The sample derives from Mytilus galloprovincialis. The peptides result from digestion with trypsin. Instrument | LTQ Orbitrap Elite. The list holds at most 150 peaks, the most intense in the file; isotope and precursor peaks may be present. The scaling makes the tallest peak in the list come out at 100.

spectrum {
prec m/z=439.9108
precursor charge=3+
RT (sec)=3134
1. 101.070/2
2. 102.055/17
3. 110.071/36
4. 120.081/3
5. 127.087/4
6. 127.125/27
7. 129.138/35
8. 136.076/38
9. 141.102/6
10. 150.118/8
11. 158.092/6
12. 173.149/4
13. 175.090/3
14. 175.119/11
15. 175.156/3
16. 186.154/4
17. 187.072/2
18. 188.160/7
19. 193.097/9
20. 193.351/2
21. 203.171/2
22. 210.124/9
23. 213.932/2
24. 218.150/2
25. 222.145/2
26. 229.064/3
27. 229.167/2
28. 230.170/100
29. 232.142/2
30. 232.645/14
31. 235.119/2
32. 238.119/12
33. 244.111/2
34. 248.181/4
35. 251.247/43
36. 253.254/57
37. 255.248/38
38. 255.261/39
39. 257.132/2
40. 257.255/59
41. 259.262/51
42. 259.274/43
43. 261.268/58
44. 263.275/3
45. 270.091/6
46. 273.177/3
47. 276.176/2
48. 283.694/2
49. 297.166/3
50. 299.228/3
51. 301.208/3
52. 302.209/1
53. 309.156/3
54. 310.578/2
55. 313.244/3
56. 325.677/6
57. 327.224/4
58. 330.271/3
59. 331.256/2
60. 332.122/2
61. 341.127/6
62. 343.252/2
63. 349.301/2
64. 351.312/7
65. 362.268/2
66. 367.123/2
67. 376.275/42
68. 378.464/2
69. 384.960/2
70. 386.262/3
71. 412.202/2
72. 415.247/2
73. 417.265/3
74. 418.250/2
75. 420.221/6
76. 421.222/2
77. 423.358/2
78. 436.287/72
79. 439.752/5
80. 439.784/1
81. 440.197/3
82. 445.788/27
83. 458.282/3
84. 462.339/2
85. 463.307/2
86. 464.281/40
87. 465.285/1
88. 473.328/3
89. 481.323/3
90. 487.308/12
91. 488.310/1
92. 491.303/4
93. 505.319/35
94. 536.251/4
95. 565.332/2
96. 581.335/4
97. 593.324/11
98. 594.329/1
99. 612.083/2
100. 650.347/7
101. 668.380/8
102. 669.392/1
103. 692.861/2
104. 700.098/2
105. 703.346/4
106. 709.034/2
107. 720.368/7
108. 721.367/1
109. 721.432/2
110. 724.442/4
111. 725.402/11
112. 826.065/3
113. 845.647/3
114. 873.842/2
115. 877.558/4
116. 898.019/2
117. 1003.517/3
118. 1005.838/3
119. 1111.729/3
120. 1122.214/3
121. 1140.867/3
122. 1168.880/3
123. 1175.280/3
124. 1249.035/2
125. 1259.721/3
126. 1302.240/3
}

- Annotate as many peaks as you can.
  y1 +K(tmt) (376.275), y2 +E (505.319), y3 +Y (668.380), y4 +G (725.402), b1 +(tmt)-P (327.224), b2 +H (464.281), b2^2 (232.645), b3 +E (593.324), b3^2 (297.166), b4 +G (650.347), b4^2 (325.677), y2-18 (487.308), a1 (299.228), a2 (436.287), a3 (565.332), immonium E (102.055), immonium H (110.071), immonium Y (136.076), cleaved tag (230.170), tag reporter (127.125), tag reporter (129.138), b2 isotope (465.285), y2-18 isotope (488.310), b3 isotope (594.329)

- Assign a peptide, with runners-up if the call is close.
  (tmt)-PHEGYEK(tmt), probability 0.99

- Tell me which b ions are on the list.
  b1, b2, b3 and b4.

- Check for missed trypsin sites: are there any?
  No, none.

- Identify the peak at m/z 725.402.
  At m/z 725.402 the ion is y4, which denotes the last 4 residues (GYEK), charge 1+.